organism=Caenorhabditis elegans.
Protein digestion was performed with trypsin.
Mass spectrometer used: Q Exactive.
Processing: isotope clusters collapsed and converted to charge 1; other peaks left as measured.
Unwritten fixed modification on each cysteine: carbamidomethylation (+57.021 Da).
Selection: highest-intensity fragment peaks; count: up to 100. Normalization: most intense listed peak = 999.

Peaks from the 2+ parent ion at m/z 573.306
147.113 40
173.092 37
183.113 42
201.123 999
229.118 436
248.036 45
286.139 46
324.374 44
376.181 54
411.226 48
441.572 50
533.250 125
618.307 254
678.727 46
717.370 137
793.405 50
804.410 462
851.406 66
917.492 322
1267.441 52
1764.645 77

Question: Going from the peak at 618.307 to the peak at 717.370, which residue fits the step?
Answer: The separation is 99.063, consistent with valine (V) at residue mass 99.068.

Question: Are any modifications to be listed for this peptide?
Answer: The answer is no.

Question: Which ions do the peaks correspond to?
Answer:
mz,ion
147.113,y1 +K
376.181,y3 +ND
618.307,y5 +LE
717.370,y6 +V
804.410,y7 +S
917.492,y8 +L
229.118,b2 +DI
411.226,b4-H2O
201.123,a2

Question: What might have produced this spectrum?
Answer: DILSVLENDK
Match probability: 99%

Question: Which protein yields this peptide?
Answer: WW domain-containing protein (tcer-1, Q95PX7), residues 862 to 871.

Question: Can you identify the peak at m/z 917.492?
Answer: The ion y8 accounts for m/z 917.492: the last 8 residues (LSVLENDK), charge 1+.